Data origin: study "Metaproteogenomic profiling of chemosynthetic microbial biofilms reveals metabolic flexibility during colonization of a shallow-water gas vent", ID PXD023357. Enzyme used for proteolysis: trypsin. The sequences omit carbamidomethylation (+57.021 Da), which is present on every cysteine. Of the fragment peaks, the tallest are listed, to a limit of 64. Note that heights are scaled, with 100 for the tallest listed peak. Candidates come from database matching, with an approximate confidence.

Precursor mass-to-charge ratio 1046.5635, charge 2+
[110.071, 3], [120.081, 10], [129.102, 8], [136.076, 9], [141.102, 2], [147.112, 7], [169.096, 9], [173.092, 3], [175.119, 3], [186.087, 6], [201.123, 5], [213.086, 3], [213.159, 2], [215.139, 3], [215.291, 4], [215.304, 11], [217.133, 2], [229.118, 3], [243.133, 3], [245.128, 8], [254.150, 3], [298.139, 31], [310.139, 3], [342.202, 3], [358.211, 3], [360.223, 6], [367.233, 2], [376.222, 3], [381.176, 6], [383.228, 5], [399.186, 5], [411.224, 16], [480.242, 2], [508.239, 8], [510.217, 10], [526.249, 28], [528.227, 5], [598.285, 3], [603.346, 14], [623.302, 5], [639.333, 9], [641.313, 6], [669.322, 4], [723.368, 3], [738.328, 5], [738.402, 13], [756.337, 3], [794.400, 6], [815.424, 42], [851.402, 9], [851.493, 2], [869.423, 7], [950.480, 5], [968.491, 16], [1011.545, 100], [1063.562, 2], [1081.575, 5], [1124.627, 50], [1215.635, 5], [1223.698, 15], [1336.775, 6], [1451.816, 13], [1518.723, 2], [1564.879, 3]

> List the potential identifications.
- ETPAEIDLVLPVPDSGVAAAK (confidence 0.99)

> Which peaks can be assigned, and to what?
147.112 = y1+, 360.223 = y4+, 603.346 = y7+, 815.424 = y9+, 1011.545 = y11+, 1124.627 = y12+, 1223.698 = y13+, 1336.775 = y14+, 1451.816 = y15+, 1564.879 = y16+, 399.186 = b4+, 528.227 = b5+, 641.313 = b6+, 756.337 = b7+, 869.423 = b8+, 968.491 = b9+, 1081.575 = b10+, 129.102 = y1-H2O+, 201.123 = y2-NH3+, 213.086 = b2-H2O+, 310.139 = b3-H2O+, 381.176 = b4-H2O+, 510.217 = b5-H2O+, 623.302 = b6-H2O+, 738.328 = b7-H2O+, 950.480 = b9-H2O+, 1063.562 = b10-H2O+, 141.102 = int(PA-CO), 169.096 = int(PA), 213.159 = int(LV), 215.139 = int(EI-CO), 229.118 = int(ID), 243.133 = int(EI), 298.139 = int(PAE), 342.202 = int(IDL), 411.224 = int(PAEI), 526.249 = int(PAEID), 639.333 = int(PAEIDL)

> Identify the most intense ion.
m/z 1011.545 is y11+: the last 11 residues (PVPDSGVAAAK), charge 1+.

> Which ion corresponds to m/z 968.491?
m/z 968.491: b9+, the first 9 residues (ETPAEIDLV), charge 1+.

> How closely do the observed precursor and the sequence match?
Theoretical m/z = 1046.5623, thus error = +1.2 ppm.